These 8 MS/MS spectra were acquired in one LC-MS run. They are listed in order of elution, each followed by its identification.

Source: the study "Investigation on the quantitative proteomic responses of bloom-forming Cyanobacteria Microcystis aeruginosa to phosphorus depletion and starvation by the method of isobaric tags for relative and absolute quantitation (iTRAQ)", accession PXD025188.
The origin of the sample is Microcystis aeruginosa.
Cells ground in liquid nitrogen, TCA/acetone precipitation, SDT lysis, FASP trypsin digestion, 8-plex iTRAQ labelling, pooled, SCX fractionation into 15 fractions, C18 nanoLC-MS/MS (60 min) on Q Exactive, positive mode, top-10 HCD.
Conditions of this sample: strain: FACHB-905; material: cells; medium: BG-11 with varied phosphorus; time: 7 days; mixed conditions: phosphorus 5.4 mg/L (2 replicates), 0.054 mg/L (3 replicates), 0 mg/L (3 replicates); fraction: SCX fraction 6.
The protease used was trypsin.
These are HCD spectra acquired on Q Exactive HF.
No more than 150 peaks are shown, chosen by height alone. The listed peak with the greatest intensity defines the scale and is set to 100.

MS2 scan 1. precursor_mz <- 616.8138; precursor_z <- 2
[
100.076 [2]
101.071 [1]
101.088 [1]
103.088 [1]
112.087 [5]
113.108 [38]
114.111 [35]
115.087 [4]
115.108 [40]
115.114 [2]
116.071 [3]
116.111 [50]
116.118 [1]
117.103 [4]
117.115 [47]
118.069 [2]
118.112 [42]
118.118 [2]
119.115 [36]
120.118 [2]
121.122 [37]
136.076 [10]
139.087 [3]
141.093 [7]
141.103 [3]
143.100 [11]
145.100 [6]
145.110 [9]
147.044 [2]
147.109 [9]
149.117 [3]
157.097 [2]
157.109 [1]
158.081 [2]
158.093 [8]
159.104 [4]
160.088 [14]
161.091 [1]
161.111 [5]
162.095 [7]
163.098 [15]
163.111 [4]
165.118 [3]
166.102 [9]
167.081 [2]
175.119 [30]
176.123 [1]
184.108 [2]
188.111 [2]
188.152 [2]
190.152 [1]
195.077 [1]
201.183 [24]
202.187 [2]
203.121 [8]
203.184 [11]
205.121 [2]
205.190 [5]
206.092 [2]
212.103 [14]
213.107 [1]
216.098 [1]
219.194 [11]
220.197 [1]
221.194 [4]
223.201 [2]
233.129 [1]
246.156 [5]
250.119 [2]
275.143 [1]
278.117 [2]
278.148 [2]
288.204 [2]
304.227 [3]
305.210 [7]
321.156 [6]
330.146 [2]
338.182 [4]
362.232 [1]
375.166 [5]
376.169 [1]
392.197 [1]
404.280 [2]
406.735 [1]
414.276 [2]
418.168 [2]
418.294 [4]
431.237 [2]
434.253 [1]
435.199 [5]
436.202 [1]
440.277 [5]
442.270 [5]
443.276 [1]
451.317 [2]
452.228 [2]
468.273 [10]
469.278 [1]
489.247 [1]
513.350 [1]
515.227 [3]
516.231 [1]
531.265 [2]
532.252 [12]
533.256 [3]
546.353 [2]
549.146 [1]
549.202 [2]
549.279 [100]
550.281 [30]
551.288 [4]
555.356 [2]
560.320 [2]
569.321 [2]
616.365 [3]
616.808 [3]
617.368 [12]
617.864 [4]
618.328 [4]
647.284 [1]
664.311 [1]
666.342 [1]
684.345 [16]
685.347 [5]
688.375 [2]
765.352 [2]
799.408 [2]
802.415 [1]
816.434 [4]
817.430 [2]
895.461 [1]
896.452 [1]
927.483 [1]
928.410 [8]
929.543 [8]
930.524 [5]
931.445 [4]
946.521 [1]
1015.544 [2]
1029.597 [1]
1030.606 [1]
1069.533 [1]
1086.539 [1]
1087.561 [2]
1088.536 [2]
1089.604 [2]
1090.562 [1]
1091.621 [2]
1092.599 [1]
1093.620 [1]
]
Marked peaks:
y1 175.119
y2 338.182
y3 452.228
y4 549.279
y4(2+) 275.143
y5 664.311
y6 765.352
b1 468.273
b2 569.321
b3 684.345
b5 895.461
y1-18 157.109
y1-17 158.093
y2-17 321.156
y3-17 435.199
y4-18 531.265
y4-17 532.252
y5-17 647.284
b3-18 666.342
a1 440.277
internal PNY 375.166
imm(R-17) 112.087
imm(Y) 136.076
tag reporter 113.108
tag reporter 114.111
tag reporter 115.108
tag reporter 115.114
tag reporter 116.111
tag reporter 116.118
tag reporter 117.103
tag reporter 117.115
tag reporter 118.112
tag reporter 118.118
tag reporter 119.115
tag reporter 120.118
tag reporter 121.122
y1 iso1 176.123
internal PNY iso1 376.169
y3-17 iso1 436.202
b1 iso1 469.278
y4-17 iso1 533.256
y4 iso1 550.281
y4 iso2 551.288
b3 iso1 685.347
Proposed sequence: [iTRAQ8plex]-YTDPNYR, probability 98%
Molecular formula: C48[13C]7H81N14[15N]O17 | Backbone bonds with an ion: 6 of 6 | Neutral mass: 1231.613 Da

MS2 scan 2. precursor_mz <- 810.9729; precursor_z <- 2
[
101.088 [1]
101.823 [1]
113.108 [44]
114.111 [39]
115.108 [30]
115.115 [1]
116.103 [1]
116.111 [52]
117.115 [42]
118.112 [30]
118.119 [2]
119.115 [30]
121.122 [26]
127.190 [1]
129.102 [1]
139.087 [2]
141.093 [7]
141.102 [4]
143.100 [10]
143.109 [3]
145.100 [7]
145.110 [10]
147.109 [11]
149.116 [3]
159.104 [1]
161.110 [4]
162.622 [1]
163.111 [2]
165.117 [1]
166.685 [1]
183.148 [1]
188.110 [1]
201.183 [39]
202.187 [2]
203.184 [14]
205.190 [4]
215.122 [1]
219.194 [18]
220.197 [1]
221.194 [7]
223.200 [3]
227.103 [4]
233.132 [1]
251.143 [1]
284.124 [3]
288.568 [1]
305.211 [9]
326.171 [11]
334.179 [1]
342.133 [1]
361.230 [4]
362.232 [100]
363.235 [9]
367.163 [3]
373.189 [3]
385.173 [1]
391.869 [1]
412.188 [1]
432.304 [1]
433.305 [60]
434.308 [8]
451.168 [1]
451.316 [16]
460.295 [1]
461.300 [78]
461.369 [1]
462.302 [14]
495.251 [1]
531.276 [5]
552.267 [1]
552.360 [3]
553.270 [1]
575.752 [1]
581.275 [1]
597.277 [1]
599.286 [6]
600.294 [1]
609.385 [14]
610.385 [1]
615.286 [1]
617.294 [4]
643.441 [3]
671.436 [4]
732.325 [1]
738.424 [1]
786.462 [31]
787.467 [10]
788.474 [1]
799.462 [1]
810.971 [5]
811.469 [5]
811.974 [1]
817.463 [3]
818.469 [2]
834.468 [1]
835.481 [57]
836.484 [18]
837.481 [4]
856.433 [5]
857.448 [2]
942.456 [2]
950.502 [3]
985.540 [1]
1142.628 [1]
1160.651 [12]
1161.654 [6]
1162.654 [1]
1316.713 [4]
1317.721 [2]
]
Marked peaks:
y1 451.316
y2 552.360
y3 609.385
y4 738.424
y5 835.481
y6 950.502
y8 1160.651
b1 362.232
b2 461.300
b4 671.436
b5 786.462
y5-18 817.463
y8-18 1142.628
a2 433.305
a4 643.441
prec(2+) 810.971
internal PE 227.103
internal PEG 284.124
internal PLD 326.171
internal PEGT 385.173
internal PLDPE 552.267
cleaved tag 305.211
tag reporter 113.108
tag reporter 114.111
tag reporter 115.108
tag reporter 115.115
tag reporter 116.103
tag reporter 116.111
tag reporter 117.115
tag reporter 118.112
tag reporter 118.119
tag reporter 119.115
tag reporter 121.122
b1 iso1 363.235
a2 iso1 434.308
b2 iso1 462.302
y3 iso1 610.385
b5 iso1 787.467
b5 iso2 788.474
prec(2+) iso1 811.469
prec(2+) iso2 811.974
y5-18 iso1 818.469
y5 iso1 836.484
y5 iso2 837.481
y8 iso1 1161.654
y8 iso2 1162.654
Proposed sequence: [iTRAQ8plex]-GVPLDPEGTK[iTRAQ8plex], probability 99%
Molecular formula: C58[13C]14H121N17[15N]2O22 | Backbone bonds with an ion: 8 of 9 | Neutral mass: 1619.931 Da

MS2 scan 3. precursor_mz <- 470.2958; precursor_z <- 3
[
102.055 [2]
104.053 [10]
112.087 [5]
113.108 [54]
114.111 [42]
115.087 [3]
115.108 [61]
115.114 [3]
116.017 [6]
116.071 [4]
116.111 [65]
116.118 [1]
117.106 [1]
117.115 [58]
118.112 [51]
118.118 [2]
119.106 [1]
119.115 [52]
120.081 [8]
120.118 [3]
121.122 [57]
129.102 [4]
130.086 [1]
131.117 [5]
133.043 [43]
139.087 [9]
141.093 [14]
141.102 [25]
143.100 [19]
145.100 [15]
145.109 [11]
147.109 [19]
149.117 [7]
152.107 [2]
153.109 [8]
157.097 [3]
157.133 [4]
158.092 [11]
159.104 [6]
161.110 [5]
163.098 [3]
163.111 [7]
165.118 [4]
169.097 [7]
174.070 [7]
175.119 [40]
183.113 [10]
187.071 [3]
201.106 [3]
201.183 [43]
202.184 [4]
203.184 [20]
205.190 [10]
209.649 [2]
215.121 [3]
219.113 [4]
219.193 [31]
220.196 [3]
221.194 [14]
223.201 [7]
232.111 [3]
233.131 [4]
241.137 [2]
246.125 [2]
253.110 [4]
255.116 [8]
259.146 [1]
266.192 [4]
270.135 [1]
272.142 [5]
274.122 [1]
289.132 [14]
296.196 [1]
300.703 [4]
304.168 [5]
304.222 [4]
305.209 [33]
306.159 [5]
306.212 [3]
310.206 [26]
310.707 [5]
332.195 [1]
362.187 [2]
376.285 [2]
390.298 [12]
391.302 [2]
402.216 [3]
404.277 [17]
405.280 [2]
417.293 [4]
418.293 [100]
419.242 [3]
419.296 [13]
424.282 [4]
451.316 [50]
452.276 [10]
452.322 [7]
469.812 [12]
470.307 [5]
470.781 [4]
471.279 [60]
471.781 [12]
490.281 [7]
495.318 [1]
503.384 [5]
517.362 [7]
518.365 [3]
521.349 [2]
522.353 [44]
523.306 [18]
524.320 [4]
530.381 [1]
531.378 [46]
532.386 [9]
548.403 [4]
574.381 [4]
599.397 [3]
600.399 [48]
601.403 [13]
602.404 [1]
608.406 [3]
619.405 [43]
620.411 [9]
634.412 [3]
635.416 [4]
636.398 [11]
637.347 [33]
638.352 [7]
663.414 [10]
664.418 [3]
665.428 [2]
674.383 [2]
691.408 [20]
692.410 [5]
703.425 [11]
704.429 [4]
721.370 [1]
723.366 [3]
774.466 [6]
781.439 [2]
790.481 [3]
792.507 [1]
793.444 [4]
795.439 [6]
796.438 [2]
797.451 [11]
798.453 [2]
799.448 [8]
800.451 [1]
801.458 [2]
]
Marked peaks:
y1 451.316
y2 522.353
y3 619.405
y3(2+) 310.206
b1 418.293
b2 531.378
b3 691.408
b4 790.481
a1 390.298
a2 503.384
a3 663.414
imm(C(cam)) 133.043
cleaved tag 305.209
tag reporter 113.108
tag reporter 114.111
tag reporter 115.108
tag reporter 115.114
tag reporter 116.111
tag reporter 116.118
tag reporter 117.106
tag reporter 117.115
tag reporter 118.112
tag reporter 118.118
tag reporter 119.106
tag reporter 119.115
tag reporter 120.118
tag reporter 121.122
cleaved tag iso1 306.212
y3(2+) iso1 310.707
a1 iso1 391.302
b1 iso1 419.296
y1 iso1 452.322
y3 iso1 620.411
a3 iso1 664.418
a3 iso2 665.428
b3 iso1 692.410
Proposed sequence: [iTRAQ8plex]-ILC[Carbamidomethyl]VPAK[iTRAQ8plex], probability 98%
Molecular formula: C50[13C]14H113N15[15N]2O15S | Backbone bonds with an ion: 6 of 6 | Neutral mass: 1407.866 Da

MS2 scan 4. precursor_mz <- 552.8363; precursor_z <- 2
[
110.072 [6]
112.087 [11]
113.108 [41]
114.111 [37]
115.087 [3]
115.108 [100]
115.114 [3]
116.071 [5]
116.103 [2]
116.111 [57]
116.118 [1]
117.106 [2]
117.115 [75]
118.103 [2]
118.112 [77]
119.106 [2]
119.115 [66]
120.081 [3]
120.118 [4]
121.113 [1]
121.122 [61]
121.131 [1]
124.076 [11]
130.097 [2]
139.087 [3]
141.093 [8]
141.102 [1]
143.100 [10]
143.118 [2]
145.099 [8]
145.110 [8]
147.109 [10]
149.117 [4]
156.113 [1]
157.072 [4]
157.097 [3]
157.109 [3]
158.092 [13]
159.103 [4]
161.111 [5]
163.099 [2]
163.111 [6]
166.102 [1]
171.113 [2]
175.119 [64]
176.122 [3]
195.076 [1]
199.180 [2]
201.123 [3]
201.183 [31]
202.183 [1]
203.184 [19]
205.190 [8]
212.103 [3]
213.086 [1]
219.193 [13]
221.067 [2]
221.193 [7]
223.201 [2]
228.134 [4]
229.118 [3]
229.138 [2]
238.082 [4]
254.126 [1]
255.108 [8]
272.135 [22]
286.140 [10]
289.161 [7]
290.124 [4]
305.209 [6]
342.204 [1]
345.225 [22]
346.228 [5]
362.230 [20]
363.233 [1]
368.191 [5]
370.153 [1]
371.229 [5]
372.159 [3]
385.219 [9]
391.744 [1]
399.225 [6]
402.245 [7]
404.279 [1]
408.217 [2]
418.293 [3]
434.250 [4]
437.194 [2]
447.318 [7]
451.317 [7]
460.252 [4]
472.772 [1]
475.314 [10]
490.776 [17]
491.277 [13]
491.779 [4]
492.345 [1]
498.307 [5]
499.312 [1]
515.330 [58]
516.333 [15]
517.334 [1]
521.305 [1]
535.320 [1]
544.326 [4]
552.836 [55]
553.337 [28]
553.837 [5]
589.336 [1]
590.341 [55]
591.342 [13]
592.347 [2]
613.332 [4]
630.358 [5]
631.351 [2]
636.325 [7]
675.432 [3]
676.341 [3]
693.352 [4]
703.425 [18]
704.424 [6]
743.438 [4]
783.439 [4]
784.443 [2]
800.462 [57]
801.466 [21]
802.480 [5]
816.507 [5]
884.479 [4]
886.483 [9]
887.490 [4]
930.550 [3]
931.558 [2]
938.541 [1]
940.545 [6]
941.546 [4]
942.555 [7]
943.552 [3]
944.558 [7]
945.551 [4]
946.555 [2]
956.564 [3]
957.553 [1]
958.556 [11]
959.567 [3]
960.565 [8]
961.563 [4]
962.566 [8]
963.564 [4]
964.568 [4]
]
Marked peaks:
y1 175.119
y2 289.161
y3 402.245
y4 515.330
y5 630.358
y6 743.438
b1 362.230
b2 475.314
b3 590.341
b4 703.425
b5 816.507
b6 930.550
y1-18 157.109
y1-17 158.092
y2-17 272.135
y3-17 385.219
y4-17 498.307
y5-17 613.332
a2 447.318
a4 675.432
prec-17(2+) 544.326
prec(2+) 552.836
imm(R-17) 112.087
cleaved tag 305.209
tag reporter 113.108
tag reporter 114.111
tag reporter 115.108
tag reporter 115.114
tag reporter 116.103
tag reporter 116.111
tag reporter 116.118
tag reporter 117.106
tag reporter 117.115
tag reporter 118.103
tag reporter 118.112
tag reporter 119.106
tag reporter 119.115
tag reporter 120.118
tag reporter 121.113
tag reporter 121.122
y1 iso1 176.122
b1 iso1 363.233
y4-17 iso1 499.312
y4 iso1 516.333
y4 iso2 517.334
prec(2+) iso1 553.337
prec(2+) iso2 553.837
b3 iso1 591.342
b3 iso2 592.347
b4 iso1 704.424
b6 iso1 931.558
Proposed sequence: [iTRAQ8plex]-GLDILNR, probability 99%
Molecular formula: C41[13C]7H85N14[15N]O14 | Backbone bonds with an ion: 6 of 6 | Neutral mass: 1103.658 Da

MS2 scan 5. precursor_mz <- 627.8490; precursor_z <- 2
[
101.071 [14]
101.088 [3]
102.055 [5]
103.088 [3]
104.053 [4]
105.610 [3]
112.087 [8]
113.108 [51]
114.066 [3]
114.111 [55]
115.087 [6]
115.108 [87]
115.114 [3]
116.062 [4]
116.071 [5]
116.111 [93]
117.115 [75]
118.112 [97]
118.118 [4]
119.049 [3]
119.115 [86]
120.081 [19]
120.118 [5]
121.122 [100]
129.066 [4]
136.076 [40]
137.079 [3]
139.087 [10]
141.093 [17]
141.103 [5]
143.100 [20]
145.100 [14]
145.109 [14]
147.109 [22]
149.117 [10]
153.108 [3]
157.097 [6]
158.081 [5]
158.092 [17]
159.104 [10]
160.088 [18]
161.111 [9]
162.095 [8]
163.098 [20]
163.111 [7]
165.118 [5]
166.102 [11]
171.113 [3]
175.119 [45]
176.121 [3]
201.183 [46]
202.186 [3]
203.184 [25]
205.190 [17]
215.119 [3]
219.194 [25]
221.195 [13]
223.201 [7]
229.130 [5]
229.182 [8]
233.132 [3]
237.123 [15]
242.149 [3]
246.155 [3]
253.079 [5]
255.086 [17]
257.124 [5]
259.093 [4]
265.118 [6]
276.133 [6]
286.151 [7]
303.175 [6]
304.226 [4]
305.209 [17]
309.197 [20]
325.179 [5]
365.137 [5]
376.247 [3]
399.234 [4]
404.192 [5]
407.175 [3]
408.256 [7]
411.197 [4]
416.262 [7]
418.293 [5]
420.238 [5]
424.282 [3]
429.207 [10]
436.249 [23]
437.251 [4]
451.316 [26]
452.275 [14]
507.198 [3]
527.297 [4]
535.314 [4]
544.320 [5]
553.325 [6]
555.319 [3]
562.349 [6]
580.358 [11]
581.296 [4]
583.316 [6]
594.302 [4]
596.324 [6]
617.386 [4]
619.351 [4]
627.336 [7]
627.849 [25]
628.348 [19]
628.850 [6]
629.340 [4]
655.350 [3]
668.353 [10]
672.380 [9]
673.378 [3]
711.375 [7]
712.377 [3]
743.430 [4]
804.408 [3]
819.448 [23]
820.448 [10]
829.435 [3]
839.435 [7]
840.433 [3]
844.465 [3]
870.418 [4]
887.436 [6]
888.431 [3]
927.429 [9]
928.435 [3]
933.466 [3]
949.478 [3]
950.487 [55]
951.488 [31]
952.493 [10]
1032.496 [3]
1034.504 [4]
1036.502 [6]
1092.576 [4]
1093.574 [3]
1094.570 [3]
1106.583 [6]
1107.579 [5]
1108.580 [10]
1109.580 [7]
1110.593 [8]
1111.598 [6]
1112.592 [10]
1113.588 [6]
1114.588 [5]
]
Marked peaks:
y1 175.119
y2 246.155
y3 303.175
y4 416.262
y5 544.320
y6 672.380
y7 819.448
b1 436.249
b2 583.316
b3 711.375
b4 839.435
y1-17 158.092
y2-17 229.130
y3-17 286.151
y4-17 399.234
y5-17 527.297
y6-17 655.350
a1 408.256
a2 555.319
prec(2+) 627.849
imm(Q) 101.071
imm(M) 104.053
imm(R-17) 112.087
cleaved tag 305.209
tag reporter 113.108
tag reporter 114.111
tag reporter 115.108
tag reporter 115.114
tag reporter 116.111
tag reporter 117.115
tag reporter 118.112
tag reporter 118.118
tag reporter 119.115
tag reporter 120.118
tag reporter 121.122
y1 iso1 176.121
b1 iso1 437.251
prec(2+) iso1 628.348
prec(2+) iso2 628.850
y6 iso1 673.378
b3 iso1 712.377
y7 iso1 820.448
b4 iso1 840.433
Proposed sequence: [iTRAQ8plex]-MFQQLGAR, probability 99%
Molecular formula: C48[13C]7H91N16[15N]O14S | Backbone bonds with an ion: 7 of 7 | Neutral mass: 1253.683 Da

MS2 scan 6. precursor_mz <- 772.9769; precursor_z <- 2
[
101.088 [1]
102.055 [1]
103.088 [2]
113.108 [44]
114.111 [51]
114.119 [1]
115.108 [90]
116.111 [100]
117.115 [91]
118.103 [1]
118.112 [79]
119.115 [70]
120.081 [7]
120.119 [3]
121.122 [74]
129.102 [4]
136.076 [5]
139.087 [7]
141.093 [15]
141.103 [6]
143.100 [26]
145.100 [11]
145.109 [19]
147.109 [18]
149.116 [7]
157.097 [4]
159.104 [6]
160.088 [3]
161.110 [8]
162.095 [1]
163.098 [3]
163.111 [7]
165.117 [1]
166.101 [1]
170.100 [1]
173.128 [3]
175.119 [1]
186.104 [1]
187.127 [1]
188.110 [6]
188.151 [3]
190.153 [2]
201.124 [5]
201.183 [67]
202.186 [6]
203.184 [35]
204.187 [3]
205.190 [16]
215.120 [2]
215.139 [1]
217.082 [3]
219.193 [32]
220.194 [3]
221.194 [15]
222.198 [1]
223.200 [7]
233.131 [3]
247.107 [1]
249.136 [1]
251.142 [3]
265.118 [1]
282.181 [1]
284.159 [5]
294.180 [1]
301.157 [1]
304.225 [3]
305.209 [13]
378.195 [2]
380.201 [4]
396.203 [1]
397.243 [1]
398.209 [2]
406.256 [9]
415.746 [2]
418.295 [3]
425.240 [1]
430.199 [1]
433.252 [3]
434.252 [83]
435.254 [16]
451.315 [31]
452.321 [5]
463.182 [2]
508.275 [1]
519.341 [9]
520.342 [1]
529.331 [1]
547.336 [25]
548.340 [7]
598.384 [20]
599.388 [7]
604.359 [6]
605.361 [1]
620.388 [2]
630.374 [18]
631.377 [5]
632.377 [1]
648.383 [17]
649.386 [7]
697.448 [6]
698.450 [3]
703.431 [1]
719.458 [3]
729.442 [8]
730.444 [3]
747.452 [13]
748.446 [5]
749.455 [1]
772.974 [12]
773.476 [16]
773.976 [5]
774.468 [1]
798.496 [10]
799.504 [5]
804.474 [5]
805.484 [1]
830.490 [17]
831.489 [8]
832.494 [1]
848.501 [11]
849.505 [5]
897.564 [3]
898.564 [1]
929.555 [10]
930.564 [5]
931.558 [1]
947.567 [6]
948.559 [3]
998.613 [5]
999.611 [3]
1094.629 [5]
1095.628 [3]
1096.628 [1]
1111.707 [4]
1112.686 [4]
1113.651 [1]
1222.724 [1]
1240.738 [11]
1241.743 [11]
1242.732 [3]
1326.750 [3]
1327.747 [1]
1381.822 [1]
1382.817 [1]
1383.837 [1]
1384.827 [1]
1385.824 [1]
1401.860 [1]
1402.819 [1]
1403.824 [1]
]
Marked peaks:
y1 451.315
y2 598.384
y3 697.448
y4 798.496
y5 897.564
y6 998.613
y7 1111.707
b1 434.252
b2 547.336
b3 648.383
b4 747.452
b5 848.501
b6 947.567
b7 1094.629
b2-18 529.331
b3-18 630.374
b4-18 729.442
b5-18 830.490
b6-18 929.555
a1 406.256
a2 519.341
a3 620.388
a4 719.458
prec(2+) 772.974
imm(E) 102.055
cleaved tag 305.209
tag reporter 113.108
tag reporter 114.111
tag reporter 114.119
tag reporter 115.108
tag reporter 116.111
tag reporter 117.115
tag reporter 118.103
tag reporter 118.112
tag reporter 119.115
tag reporter 120.119
tag reporter 121.122
b1 iso1 435.254
y1 iso1 452.321
a2 iso1 520.342
b2 iso1 548.340
y2 iso1 599.388
b3-18 iso1 631.377
b3-18 iso2 632.377
b3 iso1 649.386
y3 iso1 698.450
b4-18 iso1 730.444
prec(2+) iso1 773.476
prec(2+) iso2 773.976
y4 iso1 799.504
b5-18 iso1 831.489
b5-18 iso2 832.494
b5 iso1 849.505
y5 iso1 898.564
b6-18 iso1 930.564
y6 iso1 999.611
b7 iso1 1095.628
b7 iso2 1096.628
Proposed sequence: [iTRAQ8plex]-EITVTVFK[iTRAQ8plex], probability 99%
Molecular formula: C58[13C]14H121N15[15N]2O19 | Backbone bonds with an ion: 7 of 7 | Neutral mass: 1543.939 Da

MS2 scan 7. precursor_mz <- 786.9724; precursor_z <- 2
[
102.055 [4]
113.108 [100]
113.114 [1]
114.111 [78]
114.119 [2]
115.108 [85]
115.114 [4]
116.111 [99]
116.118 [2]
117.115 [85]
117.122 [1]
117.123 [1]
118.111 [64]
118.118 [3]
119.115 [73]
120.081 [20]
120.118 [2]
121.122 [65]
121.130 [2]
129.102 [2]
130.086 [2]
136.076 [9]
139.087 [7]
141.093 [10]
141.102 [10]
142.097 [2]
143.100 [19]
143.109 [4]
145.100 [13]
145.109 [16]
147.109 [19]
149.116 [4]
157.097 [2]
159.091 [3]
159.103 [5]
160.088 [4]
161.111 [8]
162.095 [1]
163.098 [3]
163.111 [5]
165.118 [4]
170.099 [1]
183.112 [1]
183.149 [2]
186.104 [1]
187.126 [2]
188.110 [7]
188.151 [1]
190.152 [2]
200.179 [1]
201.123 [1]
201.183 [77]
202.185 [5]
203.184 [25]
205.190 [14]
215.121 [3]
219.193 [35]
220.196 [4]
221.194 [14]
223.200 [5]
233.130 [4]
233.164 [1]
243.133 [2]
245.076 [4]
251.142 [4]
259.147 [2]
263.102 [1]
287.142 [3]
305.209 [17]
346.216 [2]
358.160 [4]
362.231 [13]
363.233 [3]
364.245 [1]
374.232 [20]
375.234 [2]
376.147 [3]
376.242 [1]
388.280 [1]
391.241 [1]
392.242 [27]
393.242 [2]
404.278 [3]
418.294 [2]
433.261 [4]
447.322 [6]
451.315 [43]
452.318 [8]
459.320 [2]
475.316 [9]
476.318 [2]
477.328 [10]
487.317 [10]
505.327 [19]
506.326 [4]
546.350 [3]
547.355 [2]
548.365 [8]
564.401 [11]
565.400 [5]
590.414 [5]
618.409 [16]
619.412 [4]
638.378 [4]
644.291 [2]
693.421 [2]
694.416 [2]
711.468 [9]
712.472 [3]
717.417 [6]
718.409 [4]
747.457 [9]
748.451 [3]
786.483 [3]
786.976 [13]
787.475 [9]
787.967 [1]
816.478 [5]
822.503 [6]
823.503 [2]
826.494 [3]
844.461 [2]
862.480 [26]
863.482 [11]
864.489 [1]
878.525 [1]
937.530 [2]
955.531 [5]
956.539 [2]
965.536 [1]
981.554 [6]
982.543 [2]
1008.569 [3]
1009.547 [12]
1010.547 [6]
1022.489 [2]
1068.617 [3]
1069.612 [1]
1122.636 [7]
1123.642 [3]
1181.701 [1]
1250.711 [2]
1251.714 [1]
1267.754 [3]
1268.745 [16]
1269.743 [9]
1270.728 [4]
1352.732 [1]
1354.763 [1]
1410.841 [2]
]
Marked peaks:
y1 451.315
y2 564.401
y3 711.468
y4 826.494
y5 955.531
y6 1068.617
y7 1181.701
b1 392.242
b2 505.327
b3 618.409
b4 747.457
b5 862.480
b6 1009.547
b7 1122.636
y5-18 937.530
b2-18 487.317
b5-18 844.461
a1 364.245
a2 477.328
a3 590.414
a6 981.554
prec(2+) 786.976
internal LED 358.160
imm(E) 102.055
cleaved tag 305.209
tag reporter 113.108
tag reporter 113.114
tag reporter 114.111
tag reporter 114.119
tag reporter 115.108
tag reporter 115.114
tag reporter 116.111
tag reporter 116.118
tag reporter 117.115
tag reporter 117.122
tag reporter 118.111
tag reporter 118.118
tag reporter 119.115
tag reporter 120.118
tag reporter 121.122
b1 iso1 393.242
y1 iso1 452.318
b2 iso1 506.326
y2 iso1 565.400
b3 iso1 619.412
y3 iso1 712.472
prec(2+) iso1 787.475
b5 iso1 863.482
b5 iso2 864.489
y5 iso1 956.539
b6 iso1 1010.547
y6 iso1 1069.612
b7 iso1 1123.642
Proposed sequence: [iTRAQ8plex]-SLLEDFLK[iTRAQ8plex], probability 99%
Molecular formula: C59[13C]14H121N15[15N]2O20 | Backbone bonds with an ion: 7 of 7 | Neutral mass: 1571.930 Da

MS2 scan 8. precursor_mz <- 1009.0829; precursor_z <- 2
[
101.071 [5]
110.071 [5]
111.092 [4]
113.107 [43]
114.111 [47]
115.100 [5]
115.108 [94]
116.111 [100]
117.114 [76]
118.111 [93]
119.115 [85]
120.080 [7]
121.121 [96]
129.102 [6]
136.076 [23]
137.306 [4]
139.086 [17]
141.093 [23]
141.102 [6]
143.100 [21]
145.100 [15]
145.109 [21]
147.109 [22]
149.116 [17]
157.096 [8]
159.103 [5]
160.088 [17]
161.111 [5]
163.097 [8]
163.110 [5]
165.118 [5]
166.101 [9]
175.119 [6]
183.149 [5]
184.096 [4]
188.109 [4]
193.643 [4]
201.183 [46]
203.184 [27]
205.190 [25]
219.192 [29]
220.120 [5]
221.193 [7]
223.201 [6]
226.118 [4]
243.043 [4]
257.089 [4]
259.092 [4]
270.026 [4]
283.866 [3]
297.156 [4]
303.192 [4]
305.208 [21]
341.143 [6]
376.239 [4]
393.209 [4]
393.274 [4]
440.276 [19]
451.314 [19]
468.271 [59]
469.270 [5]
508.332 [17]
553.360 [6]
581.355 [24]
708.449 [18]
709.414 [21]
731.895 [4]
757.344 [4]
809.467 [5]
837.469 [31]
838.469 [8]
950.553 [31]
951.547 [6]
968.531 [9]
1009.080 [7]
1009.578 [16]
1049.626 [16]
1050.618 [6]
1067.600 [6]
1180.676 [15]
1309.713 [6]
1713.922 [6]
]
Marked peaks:
y1 451.314
y2 508.332
y4 708.449
y6 968.531
y7 1067.600
b1 468.271
b2 581.355
b3 709.414
b4 837.469
b5 950.553
b6 1049.626
b8 1309.713
a1 440.276
a2 553.360
prec(2+) 1009.080
internal QQLV 469.270
imm(Q) 101.071
imm(Y) 136.076
cleaved tag 305.208
tag reporter 113.107
tag reporter 114.111
tag reporter 115.108
tag reporter 116.111
tag reporter 117.114
tag reporter 118.111
tag reporter 119.115
tag reporter 121.121
b4 iso1 838.469
prec(2+) iso1 1009.578
Proposed sequence: [iTRAQ8plex]-YLQQLVMESLGK[iTRAQ8plex], probability 99%
Molecular formula: C77[13C]14H153N21[15N]2O25S | Backbone bonds with an ion: 9 of 11 | Neutral mass: 2016.151 Da